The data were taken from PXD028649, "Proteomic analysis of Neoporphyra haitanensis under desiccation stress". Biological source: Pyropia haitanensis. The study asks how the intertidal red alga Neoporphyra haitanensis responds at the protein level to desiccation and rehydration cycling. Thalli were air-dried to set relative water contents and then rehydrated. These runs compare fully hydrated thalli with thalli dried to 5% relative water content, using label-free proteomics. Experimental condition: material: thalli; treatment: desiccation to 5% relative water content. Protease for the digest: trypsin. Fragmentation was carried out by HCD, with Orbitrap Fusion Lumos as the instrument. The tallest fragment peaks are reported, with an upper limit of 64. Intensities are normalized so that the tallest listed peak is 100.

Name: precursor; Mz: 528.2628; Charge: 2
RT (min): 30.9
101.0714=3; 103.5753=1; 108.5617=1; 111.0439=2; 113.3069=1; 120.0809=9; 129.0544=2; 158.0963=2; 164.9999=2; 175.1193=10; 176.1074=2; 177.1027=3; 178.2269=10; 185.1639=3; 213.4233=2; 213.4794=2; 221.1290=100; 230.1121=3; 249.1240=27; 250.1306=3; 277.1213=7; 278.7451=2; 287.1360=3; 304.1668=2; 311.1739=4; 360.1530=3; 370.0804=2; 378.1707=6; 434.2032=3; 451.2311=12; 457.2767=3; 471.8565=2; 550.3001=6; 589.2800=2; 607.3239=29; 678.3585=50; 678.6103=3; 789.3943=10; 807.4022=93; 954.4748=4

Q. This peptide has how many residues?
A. The peptide has 9 residues.

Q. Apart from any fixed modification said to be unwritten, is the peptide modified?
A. No, nothing to report.

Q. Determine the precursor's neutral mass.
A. 1054.511 Da, from (m/z − 1.00728) × 2.

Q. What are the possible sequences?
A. TFEAGVFER
How sure: 0.99
Next best: none found

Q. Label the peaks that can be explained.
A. {"F immonium": 120.0809, "y(1)": 175.1193, "a(2)": 221.1290, "b(2)": 249.1240, "FE internal": 277.1213, "y(2)-NH3": 287.1360, "GVF internal": 304.1668, "b(3)-H2O": 360.1530, "b(3)": 378.1707, "y(3)-NH3": 434.2032, "y(3)": 451.2311, "y(4)": 550.3001, "y(5)": 607.3239, "y(6)": 678.3585, "y(7)-H2O": 789.3943, "y(7)": 807.4022, "y(8)": 954.4748}

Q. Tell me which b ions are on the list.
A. b2 and b3.